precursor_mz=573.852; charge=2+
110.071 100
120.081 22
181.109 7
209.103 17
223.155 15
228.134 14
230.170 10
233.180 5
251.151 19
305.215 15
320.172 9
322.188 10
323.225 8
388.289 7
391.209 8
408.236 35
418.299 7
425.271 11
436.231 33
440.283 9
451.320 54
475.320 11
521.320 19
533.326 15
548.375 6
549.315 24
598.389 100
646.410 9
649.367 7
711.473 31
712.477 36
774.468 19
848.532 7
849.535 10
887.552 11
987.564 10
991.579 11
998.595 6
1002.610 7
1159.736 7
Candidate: ALNHLFK[TMTpro]
ID confidence: weak
Close rivals: ALNHFLK[TMTpro] [very weak]
Precursor neutral mass: 1145.689 Da
Labelled peaks for the first candidate: 451.320 = y1 +K[TMTpro], 598.389 = y2 +F, 711.473 = y3 +L, 848.532 = y4 +H, 436.231 = b4, 549.315 = b5 +L, 408.236 = a4, 521.320 = a5, 223.155 = int. HL-CO, 228.134 = int. LN, 251.151 = int. HL, 110.071 = imm H, 120.081 = imm F, 305.215 = cleaved tag

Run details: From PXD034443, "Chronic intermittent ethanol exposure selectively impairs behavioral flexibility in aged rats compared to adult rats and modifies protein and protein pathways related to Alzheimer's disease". Biological source: Rattus norvegicus. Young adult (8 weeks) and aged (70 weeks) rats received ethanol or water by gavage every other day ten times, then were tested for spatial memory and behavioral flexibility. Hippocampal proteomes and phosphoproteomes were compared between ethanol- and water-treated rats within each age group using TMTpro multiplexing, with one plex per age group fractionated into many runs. The protein sample was treated with trypsin for digestion. Recorded on Q Exactive HF.